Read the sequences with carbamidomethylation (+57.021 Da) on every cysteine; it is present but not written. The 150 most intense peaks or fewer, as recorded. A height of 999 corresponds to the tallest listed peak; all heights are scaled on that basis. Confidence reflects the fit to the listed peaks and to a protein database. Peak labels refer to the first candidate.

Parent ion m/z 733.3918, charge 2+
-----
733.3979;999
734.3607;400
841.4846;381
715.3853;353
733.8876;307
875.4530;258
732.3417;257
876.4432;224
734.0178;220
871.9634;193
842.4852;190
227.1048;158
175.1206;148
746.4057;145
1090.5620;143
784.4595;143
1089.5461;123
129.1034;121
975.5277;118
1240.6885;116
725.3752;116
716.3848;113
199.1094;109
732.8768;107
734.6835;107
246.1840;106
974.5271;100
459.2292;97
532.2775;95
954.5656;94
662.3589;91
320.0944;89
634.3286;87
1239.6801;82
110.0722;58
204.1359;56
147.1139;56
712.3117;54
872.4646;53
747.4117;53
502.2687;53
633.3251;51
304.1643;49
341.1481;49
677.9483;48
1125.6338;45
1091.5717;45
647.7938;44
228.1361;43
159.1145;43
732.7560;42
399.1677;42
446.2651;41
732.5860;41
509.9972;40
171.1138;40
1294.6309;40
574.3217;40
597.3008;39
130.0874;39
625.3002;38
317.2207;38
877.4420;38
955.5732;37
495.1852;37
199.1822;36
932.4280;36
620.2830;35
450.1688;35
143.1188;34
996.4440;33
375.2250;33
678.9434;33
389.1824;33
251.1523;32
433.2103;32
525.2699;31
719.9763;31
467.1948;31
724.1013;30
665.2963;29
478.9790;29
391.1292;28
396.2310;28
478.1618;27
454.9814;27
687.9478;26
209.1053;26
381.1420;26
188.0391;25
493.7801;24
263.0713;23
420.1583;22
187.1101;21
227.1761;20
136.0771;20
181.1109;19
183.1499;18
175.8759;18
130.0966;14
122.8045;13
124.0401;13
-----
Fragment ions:
841.4846  y8
842.4852  y8 13C
227.1048  b2
784.4595  y7
129.1034  y1-H2O
1240.6885  y12 13C
199.1094  a2
246.1840  y2
954.5656  y9
1239.6801  y12
147.1139  y1
341.1481  b3
1125.6338  y11
446.2651  y4
574.3217  y5
597.3008  a6
130.0874  y1-NH3
625.3002  b6
955.5732  y9 13C
495.1852  b5-NH3
375.2250  y3
665.2963  b7-NH3
381.1420  b4-NH3
Hits: {"PENGNLGPIQAEVK": "confident"}
Chemical formula: C63H104N18O22 | Share of listed intensity explained: 23% | Measured neutral mass: 1464.769 Da

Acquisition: Biological source: Homo sapiens. MS/MS fragmentation: HCD.